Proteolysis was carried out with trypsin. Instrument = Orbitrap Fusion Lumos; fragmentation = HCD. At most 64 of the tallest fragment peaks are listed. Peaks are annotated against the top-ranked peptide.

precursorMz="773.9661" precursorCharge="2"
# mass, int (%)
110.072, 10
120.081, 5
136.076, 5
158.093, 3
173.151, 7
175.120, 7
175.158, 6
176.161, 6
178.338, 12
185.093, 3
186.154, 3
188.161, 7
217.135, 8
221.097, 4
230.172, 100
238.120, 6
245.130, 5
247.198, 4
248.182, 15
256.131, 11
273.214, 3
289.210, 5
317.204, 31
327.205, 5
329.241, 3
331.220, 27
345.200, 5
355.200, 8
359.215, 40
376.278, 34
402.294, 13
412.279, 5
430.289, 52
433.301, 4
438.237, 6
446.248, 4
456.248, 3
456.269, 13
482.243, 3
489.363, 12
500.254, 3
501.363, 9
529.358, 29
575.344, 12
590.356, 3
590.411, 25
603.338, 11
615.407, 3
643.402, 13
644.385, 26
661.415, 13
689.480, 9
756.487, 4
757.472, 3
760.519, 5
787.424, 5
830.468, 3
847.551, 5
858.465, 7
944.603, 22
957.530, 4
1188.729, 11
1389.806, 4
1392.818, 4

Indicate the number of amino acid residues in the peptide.
Its length is 10 residues.

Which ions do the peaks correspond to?
y1 +K[TMT6plex] 376.278 | y2 +I 489.363 | y3 +T 590.411 | y4 +V 689.480 | y5 +A 760.519 | y6 +S 847.551 | y7 +P 944.603 | y9 +PF 1188.729 | b1 +[TMT6plex]-E 359.215 | b2 +P 456.269 | b3 +F 603.338 | b5 +PS 787.424 | b6 +A 858.465 | b7 +V 957.530 | a1 331.220 | a3 575.344 | a6 830.468 | int(PSA-H2O) 238.120 | int(PSA) 256.131 | int(PSAV) 355.200 | int(PSAVT) 456.248 | int(PFPSA) 500.254 | imm. F 120.081 | tag ion 230.172

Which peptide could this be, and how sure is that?
[TMT6plex]-EPFPSAVTIK[TMT6plex], probability 99%

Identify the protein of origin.
Voltage-dependent calcium channel subunit alpha-2/delta-1 (CACNA2D1, P54289, Homo sapiens), residues 25 to 34.